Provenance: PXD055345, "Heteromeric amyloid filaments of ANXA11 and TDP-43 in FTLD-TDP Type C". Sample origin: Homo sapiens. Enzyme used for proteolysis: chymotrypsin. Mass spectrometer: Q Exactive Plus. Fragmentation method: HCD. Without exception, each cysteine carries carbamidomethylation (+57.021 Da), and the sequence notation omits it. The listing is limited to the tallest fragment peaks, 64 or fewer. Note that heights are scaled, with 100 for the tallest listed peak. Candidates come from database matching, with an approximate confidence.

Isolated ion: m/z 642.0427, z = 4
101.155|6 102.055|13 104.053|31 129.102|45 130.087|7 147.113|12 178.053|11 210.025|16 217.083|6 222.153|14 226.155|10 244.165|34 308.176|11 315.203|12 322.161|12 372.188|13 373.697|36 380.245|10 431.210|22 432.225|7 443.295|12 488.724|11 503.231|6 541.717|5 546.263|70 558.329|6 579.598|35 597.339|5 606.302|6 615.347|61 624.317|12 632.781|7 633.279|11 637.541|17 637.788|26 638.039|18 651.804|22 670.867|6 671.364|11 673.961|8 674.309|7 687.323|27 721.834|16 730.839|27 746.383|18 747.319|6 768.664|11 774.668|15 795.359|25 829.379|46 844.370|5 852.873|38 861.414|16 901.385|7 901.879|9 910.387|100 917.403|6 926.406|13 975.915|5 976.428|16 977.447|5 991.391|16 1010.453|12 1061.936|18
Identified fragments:
| m/z | ion |
|---|---|
| 147.113 | y(1) +K |
| 244.165 | y(2) +P |
| 315.203 | y(3) +A |
| 443.295 | y(4) +K |
| 222.153 | y(4)(2+) |
| 558.329 | y(5) +D |
| 615.347 | y(6) +G |
| 308.176 | y(6)(2+) |
| 746.383 | y(7) +M |
| 373.697 | y(7)(2+) |
| 861.414 | y(8) +D |
| 431.210 | y(8)(2+) |
| 488.724 | y(9)(2+) +D |
| 747.319 | y(14)(2+) |
| 579.598 | y(16)(3+) +SR |
| 926.406 | y(17)(2+) +D |
| 1010.453 | y(19)(2+) +PA |
| 546.263 | b(5) |
| 322.161 | b(6)(2+) +P |
| 829.379 | b(8) +AD |
| 651.804 | b(12)(2+) |
| 687.323 | b(13)(2+) +A |
| 730.839 | b(14)(2+) +S |
| 795.359 | b(15)(2+) +E |
| 852.873 | b(16)(2+) +D |
| 910.387 | b(17)(2+) +D |
| 975.915 | b(18)(2+) +M |
| 1061.936 | b(20)(2+) +GD |
| 774.668 | b(22)(3+) +KA |
| 129.102 | y(1)-H2O |
| 130.087 | y(1)-NH3 |
| 226.155 | y(2)-H2O |
| 597.339 | y(6)-H2O |
| 917.403 | y(17)-H2O(2+) |
| 721.834 | b(14)-H2O(2+) |
| 901.385 | b(17)-H2O(2+) |
| 901.879 | b(17)-NH3(2+) |
| 637.541 | precursor-H2O(4+) |
| 637.788 | precursor-NH3(4+) |
| 217.083 | internal-SE |
| 372.188 | internal-GDKA |
| 102.055 | imm E |
| 104.053 | imm M |
| 638.039 | precursor-NH3(4+) M+1 |
Top hit: RSSTNPADSRTEASEDDMGDKAPK (0.99)
PTMs: none; Mass error: +0.3 ppm; Intensity explained: 84%; Bonds covered: 17 of 23; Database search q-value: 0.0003; Protein: Receptor expression-enhancing protein 2 (REEP2, Q9BRK0); Position in protein: 195-218; Observed mass: 2564.142 Da